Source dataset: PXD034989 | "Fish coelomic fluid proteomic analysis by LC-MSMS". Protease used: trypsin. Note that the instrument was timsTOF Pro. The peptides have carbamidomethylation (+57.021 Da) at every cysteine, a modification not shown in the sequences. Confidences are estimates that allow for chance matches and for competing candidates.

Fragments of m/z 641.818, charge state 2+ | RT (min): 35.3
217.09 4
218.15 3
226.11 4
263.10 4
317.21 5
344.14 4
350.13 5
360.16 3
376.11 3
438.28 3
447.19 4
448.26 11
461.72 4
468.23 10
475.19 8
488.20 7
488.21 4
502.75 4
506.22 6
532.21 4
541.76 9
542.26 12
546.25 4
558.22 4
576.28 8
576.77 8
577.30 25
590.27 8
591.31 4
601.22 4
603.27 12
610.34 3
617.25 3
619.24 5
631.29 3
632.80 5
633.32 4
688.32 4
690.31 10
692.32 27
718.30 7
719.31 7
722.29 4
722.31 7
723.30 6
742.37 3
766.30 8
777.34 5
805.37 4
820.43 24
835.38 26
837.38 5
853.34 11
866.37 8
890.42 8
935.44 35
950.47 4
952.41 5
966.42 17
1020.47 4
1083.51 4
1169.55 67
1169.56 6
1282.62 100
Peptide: LSFDKDEMVAK 99%
Matched intensity: 66%; Bond coverage: 9 of 10; From protein: Transaldolase (taldo1, A0A8C9ZCV5); Residues the ladder does not order: A10-K11
Annotated peaks: 218.15 [y2], 350.13 [internal-SFD], 376.11 [internal-DEM], 448.26 [y4], 468.23 [y8(2+)], 475.19 [internal-DEMV], 488.20 [internal-DKDE], 541.76 [y9(2+)], 542.26 [y9(2+) 13C], 576.28 [y10-H2O(2+)], 576.77 [y10-NH3(2+)], 577.30 [y5], 591.31 [b5], 633.32 [precursor-NH3(2+)], 688.32 [b6-H2O], 692.32 [y6], 820.43 [y7], 835.38 [b7], 935.44 [y8], 966.42 [b8], 1169.55 [y10], 1282.62 [precursor]